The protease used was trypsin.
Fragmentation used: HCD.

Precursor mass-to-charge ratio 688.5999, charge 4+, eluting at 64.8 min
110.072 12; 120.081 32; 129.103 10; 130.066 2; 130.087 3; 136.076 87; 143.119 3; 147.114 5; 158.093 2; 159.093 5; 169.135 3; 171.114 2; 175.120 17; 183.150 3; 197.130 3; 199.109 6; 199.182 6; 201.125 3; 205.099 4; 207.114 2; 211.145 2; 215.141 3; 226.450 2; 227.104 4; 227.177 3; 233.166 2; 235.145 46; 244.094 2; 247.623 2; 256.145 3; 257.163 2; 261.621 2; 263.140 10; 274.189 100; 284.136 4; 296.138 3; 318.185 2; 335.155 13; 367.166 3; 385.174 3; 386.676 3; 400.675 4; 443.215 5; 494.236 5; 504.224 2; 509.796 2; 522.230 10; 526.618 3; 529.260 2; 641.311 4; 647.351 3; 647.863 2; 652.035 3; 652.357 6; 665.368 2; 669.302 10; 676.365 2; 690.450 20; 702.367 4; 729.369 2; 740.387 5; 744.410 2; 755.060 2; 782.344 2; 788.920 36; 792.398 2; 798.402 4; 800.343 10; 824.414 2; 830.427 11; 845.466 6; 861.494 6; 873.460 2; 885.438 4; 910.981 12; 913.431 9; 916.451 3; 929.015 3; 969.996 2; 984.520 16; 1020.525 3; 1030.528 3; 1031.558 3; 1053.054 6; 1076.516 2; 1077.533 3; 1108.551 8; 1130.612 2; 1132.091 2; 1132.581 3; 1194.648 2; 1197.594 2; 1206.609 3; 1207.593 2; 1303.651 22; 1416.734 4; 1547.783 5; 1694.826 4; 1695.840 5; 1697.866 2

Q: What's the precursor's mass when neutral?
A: A neutral mass of 2750.370 Da follows from (m/z − 1.00728) × 4.

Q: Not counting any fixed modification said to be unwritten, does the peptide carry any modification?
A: No, none.

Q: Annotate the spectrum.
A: y1 +R 175.120; y2 +V 274.189; y5 +IYD 665.368; y7 +PV 861.494; y10^2+ +FER 647.351; y11^2+ +W 740.387; y12^2+ +P 788.920; y13^2+ +I 845.466; y14^2+ +M 910.981; y15^2+ +F 984.520; y16^2+ +H 1053.054; y16^3+ 702.367; y18^2+ +GT 1132.091; y18^3+ 755.060; y20^3+ +PE 830.427; b2 +VY 263.140; y1-NH3 158.093; y2-NH3 257.163; b8-H2O 913.431; a2 235.145; internal PV-CO 169.135; internal IP-CO 183.150; internal PV 197.130; internal PE-CO 199.109; internal IP 211.145; internal PE 227.104; internal GTH 296.138; internal PEGT 385.174; internal PEGTH 522.230; internal HFMI 529.260; internal PEGTHF 669.302; imm(H) 110.072; imm(F) 120.081; imm(Y) 136.076; imm(W) 159.093

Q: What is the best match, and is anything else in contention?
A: VYPEGTHFMIPWFERPVIYDVR
Estimated probability: 0.99

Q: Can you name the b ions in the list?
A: b2.

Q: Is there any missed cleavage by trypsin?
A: It has none.

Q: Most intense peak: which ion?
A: The identity of the m/z 274.189 peak is y2: the last 2 residues (VR), charge 1+.

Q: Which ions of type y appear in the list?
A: y1, y2, y5, y7, y10, y11, y12, y13, y14, y15, y16, y18 and y20.